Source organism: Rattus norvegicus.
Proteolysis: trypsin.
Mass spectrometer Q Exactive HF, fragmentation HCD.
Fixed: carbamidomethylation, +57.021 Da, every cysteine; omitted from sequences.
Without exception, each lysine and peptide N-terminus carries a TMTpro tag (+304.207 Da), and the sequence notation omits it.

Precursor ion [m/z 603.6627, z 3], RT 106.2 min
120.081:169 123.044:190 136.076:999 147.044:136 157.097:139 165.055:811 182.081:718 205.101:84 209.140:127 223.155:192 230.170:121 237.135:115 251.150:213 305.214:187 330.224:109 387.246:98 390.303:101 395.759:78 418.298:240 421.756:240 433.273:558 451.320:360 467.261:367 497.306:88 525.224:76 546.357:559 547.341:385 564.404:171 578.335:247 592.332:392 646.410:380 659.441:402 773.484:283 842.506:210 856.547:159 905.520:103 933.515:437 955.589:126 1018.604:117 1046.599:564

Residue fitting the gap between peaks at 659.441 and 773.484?
Gap of 114.043 observed, consistent with residue mass 114.043 for asparagine (N).

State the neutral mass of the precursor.
1807.966 Da. Working: subtract the proton mass 1.00728 from the m/z, then multiply by 3.

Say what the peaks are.
136.08,imm. Y
182.08,y1
1046.60,b6
546.36,b2
433.27,b1
933.52,b5
659.44,b3
592.33,b7++
773.48,b4
251.15,int LH
223.16,int LH-CO
305.21,tag ion
209.14,int HV-CO
1018.60,a6
237.14,int HV
905.52,a5
525.22,int NCLH

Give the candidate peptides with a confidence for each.
QLLNCLHVITMY (prob. 0.99)

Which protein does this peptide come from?
Glycogen phosphorylase, liver form (Pygl, P09811), residues 577 to 588.